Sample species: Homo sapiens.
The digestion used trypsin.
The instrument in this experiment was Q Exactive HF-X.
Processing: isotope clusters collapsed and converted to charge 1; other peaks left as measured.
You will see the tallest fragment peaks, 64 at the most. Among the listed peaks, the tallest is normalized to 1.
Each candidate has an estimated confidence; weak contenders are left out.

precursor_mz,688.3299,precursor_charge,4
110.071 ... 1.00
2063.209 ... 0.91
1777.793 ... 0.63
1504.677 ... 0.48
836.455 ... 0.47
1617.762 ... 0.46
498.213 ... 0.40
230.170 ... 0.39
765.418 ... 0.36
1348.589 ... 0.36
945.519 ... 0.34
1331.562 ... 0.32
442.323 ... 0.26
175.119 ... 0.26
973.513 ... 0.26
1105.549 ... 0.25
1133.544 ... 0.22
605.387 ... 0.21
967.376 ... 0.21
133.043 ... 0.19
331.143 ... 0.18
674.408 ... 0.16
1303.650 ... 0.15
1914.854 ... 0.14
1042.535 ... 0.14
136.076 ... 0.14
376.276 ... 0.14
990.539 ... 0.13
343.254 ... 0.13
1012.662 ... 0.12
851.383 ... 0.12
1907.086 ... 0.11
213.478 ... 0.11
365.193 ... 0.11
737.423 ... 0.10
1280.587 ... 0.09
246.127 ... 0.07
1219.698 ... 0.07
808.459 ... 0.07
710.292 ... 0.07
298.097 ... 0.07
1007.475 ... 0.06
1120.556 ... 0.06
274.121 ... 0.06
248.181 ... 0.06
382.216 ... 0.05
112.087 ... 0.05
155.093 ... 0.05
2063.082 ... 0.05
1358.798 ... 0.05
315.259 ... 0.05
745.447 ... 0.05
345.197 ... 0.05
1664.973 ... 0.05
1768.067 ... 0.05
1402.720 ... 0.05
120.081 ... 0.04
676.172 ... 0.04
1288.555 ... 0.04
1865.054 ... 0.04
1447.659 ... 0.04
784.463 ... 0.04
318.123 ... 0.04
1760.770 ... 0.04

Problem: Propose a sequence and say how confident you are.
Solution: (tmt)-LVYC(cam)AHC(cam)LGVPGARPC(cam)PDYC(cam)R (confidence 99%)

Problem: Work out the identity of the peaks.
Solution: y1 at 175.119, y3 at 498.213, y5 at 710.292, y7 at 967.376, y11 at 1348.589, y12 at 1447.659, y13 at 1504.677, y14 at 1617.762, y15 at 1777.793, y16 at 1914.854, b1 at 343.254, b2 at 442.323, b3 at 605.387, b4 at 765.418, b5 at 836.455, b6 at 973.513, b7 at 1133.544, b9 at 1303.650, b10 at 1402.720, y2-NH3 at 318.123, y11-NH3 at 1331.562, y15-NH3 at 1760.770, a1 at 315.259, a4 at 737.423, a5 at 808.459, a6 at 945.519, a7 at 1105.549, internal-C(cam)L-CO at 246.127, internal-C(cam)L at 274.121, internal-HC(cam) at 298.097, internal-C(cam)LG at 331.143, imm. H at 110.071, imm. R-NH3 at 112.087, imm. C(cam) at 133.043, imm. Y at 136.076, whole tag at 230.170

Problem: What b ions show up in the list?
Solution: b1, b2, b3, b4, b5, b6, b7, b9 and b10.

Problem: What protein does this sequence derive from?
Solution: Glypican-1 (GPC1, P35052), residues 253 to 273.

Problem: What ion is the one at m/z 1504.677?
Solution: That's y13 at m/z 1504.677, in other words the last 13 residues (GVPGARPCPDYCR), charge 1+.

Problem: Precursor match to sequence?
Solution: Computed m/z 688.3301, giving -0.3 ppm error.